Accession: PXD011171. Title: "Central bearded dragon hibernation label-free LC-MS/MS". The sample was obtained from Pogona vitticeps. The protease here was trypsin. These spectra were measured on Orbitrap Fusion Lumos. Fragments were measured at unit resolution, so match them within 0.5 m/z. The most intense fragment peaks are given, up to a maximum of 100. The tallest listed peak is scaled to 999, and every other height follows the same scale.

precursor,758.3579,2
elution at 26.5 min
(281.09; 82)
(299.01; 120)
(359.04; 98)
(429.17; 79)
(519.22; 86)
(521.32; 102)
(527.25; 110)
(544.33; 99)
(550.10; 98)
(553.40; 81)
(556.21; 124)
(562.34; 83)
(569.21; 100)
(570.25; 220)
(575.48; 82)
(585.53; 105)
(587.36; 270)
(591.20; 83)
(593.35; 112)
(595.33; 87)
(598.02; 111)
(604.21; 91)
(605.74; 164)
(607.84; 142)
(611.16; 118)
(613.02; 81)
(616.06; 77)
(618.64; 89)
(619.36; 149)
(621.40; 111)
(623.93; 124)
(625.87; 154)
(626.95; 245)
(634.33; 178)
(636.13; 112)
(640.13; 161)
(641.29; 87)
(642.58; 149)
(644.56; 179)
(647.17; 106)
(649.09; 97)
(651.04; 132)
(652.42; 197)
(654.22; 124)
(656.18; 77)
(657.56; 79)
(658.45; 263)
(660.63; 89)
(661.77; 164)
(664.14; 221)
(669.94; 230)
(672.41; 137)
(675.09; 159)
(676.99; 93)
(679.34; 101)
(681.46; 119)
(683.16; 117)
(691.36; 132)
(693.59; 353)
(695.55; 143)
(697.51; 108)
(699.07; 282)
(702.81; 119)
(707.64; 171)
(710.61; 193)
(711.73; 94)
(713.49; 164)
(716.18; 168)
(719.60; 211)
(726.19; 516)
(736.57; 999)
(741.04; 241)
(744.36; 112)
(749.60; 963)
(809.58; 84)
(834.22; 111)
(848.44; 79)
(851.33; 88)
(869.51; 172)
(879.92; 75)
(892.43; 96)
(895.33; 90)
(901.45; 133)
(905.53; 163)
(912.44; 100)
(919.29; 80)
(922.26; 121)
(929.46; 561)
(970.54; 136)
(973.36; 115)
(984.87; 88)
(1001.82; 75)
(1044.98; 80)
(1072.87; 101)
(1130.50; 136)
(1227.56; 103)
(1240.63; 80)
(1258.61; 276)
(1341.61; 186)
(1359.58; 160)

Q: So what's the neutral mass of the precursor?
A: The value is 1514.701 Da, the product of (m/z − 1.00728) and 2.

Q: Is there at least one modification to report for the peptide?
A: Yes, namely carbamidomethylation on C4.

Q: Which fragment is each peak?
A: 587.36 -> y6, 619.36 -> a5, 658.45 -> y7, 744.36 -> b6-NH3, 749.60 -> parent-H2O(2+), 869.51 -> y9, 912.44 -> b8-NH3, 929.46 -> b8, 970.54 -> y10, 1130.50 -> y11, 1227.56 -> b11, 1240.63 -> y12-H2O, 1258.61 -> y12, 1341.61 -> b13

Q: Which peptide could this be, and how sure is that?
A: TRQC[+57.0215]TNPAPSNGGR
How sure: very high, 99%

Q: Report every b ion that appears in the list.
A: b8, b11 and b13.

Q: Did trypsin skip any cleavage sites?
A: Count: 1. Location: after R2.